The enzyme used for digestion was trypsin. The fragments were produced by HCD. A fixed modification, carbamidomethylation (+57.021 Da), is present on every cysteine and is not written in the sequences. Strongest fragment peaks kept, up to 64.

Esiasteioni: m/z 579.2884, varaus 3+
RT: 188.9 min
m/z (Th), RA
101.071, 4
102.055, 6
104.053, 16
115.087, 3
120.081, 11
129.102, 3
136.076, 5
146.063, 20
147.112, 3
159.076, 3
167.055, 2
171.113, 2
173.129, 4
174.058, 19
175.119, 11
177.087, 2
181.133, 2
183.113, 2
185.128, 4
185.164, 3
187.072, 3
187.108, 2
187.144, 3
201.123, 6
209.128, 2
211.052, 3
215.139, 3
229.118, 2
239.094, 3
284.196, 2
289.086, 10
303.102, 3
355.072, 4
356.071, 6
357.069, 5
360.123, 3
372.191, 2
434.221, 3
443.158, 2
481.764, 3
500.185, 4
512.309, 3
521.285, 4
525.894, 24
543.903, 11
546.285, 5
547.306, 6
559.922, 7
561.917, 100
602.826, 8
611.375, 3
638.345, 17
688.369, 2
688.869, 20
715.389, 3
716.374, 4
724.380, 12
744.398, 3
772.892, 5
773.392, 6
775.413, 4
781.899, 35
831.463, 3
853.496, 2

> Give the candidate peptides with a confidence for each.
- [Acetyl]-MDATALERDAVQFAR 99%

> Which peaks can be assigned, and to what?
ion	m/z
y1	175.119
y4	521.285
y8++	481.764
y9++	546.285
y10++	602.826
y11++	638.345
y12++	688.869
y14++	781.899
b1	174.058
b2	289.086
b3	360.123
y13-H2O++	715.389
y14-H2O++	772.892
y14-NH3++	773.392
b4-H2O	443.158
a1	146.063
internal DA-CO	159.076
internal AV	171.113
internal AL	185.128
internal DA	187.072
immonium Q	101.071
immonium E	102.055
immonium M	104.053
immonium F	120.081

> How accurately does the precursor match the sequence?
Referenced to the computed m/z of 579.2859, the error is +4.3 ppm.